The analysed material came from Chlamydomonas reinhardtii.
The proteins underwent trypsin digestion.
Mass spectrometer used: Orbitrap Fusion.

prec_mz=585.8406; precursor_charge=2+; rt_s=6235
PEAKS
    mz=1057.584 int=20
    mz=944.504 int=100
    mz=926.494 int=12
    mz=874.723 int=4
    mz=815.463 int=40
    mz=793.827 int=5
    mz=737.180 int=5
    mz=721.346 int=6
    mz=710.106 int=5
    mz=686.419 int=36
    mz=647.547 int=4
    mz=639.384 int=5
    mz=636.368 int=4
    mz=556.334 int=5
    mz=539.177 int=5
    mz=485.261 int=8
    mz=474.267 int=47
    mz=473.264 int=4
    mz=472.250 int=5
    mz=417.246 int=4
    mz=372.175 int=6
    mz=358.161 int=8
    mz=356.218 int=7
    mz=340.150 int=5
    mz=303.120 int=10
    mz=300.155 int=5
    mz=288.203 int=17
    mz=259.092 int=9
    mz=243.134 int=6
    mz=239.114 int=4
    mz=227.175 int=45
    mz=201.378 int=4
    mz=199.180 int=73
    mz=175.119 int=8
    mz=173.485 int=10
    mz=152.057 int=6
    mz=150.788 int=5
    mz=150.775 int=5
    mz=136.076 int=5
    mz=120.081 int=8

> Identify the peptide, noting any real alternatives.
LLEEVLGELR
Chance of being right: 99%

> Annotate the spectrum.
y1 175.119 | a2 199.180 | b2 227.175 | int. LE 243.134 | int. EE 259.092 | y2 288.203 | int. LGE 300.155 | int. EEV-H2O 340.150 | b3 356.218 | int. EEV 358.161 | int. LEE 372.175 | y3 417.246 | y4 474.267 | b4 485.261 | y6 686.419 | y7 815.463 | y8-H2O 926.494 | y8 944.504 | y9 1057.584

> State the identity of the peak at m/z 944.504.
m/z 944.504 is assigned as y8, that is, the last 8 residues (EEVLGELR), charge 1+.

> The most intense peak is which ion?
At m/z 944.504: y8, corresponding to the last 8 residues (EEVLGELR), charge 1+.